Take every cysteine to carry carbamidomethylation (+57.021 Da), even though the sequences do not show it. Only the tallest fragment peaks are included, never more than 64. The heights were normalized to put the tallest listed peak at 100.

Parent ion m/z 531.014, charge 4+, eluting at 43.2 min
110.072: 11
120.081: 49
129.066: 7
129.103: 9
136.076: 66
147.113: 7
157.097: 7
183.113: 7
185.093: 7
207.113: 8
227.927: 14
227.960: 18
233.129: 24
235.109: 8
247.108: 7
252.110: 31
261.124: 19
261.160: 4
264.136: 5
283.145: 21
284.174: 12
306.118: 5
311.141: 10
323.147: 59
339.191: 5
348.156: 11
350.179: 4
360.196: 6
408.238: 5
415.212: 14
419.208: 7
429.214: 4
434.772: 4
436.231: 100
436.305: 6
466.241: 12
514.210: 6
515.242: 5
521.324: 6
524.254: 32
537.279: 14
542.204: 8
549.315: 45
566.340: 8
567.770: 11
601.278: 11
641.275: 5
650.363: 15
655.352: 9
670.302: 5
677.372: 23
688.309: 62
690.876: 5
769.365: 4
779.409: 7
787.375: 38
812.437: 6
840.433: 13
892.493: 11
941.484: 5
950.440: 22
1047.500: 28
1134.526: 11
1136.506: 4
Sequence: NHALIQYFSPYVSADMHK
Conf.: 99%
Modified residues: none
Monoisotopic mass: 2120.0149 Da
Bond coverage: 15 of 17
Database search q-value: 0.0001
Observed mass: 2120.027 Da
Identified fragments: b4 436.23, Imm-Y 136.08, y6 688.31, b3 323.15, Imm-F 120.08, b5 549.32, y7 787.38, y9²⁺ 524.25, b2 252.11, y9 1047.50, internal PY-CO 233.13, b6 677.37, y8 950.44, internal YF-CO 283.15, internal PY 261.12, y3 415.21, b7 840.43, y2 284.17, y10 1134.53, Imm-H 110.07, y10²⁺ 567.77, internal SPY 348.16, y5 601.28, internal YF 311.14, y1-H2O 129.10, internal FS-CO 207.11, internal FS 235.11, b4-NH3 419.21, y1 147.11, internal SP 185.09, internal SP-CO 157.10, a5 521.32, a7 812.44, y6-H2O 670.30, b6²⁺ 339.19, b3-NH3 306.12, y9-H2O²⁺ 515.24, a4 408.24, y7-H2O 769.37

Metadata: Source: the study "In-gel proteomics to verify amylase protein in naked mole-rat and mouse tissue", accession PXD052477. Species in the dataset: Mus musculus and Heterocephalus glaber. The sample: extract: in-gel tryptic digest. Digestion was done with trypsin. Instrument = Orbitrap Exploris 480; fragmentation = HCD.